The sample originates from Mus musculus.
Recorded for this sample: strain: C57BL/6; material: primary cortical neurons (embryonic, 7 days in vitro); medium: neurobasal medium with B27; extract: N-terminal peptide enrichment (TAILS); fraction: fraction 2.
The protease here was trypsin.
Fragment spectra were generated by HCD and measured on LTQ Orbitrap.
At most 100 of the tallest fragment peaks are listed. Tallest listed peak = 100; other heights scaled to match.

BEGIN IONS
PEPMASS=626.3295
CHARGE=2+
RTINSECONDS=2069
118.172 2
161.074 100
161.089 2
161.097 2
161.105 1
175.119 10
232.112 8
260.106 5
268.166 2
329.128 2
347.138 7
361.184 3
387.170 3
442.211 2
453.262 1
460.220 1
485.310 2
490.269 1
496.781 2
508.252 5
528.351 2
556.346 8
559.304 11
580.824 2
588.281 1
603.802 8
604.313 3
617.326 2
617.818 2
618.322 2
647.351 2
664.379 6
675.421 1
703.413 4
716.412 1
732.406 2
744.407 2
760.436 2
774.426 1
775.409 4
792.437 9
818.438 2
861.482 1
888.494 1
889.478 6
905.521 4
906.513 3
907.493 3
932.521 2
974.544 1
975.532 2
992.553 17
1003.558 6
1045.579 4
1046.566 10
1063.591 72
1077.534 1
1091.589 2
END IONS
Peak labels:
- 175.119: y1 +R
- 361.184: y3 +GE
- 508.252: y4 +F
- 664.379: y5 +K(me2)
- 792.437: y6 +Q
- 905.521: y7 +I
- 453.262: y7^2
- 992.553: y8 +S
- 496.781: y8^2
- 1063.591: y9 +A
- 260.106: b2 +(me2)-C(cam)A
- 347.138: b3 +S
- 460.220: b4 +I
- 588.281: b5 +Q
- 744.407: b6 +K(me2)
- 1077.534: b9 +FGE
- 647.351: y5-NH3
- 774.426: y6-H2O
- 775.409: y6-NH3
- 888.494: y7-NH3
- 974.544: y8-H2O
- 975.532: y8-NH3
- 1045.579: y9-H2O
- 1046.566: y9-NH3
- 329.128: b3-H2O
- 442.211: b4-H2O
- 161.074: a1
- 232.112: a2
- 716.412: a6
- 617.326: precursor-H2O^2
- 617.818: precursor-NH3^2
- 485.310: internal SIQK(me2)
- 490.269: internal K(me2)FGE
- 618.322: precursor-NH3^2 13C
Ranked matches:
  (me2)-C(cam)ASIQK(me2)FGER, 45%
  (me2)-C(cam)ASLQK(me2)FGER, 45%
The I/L forms fit the peaks equally well.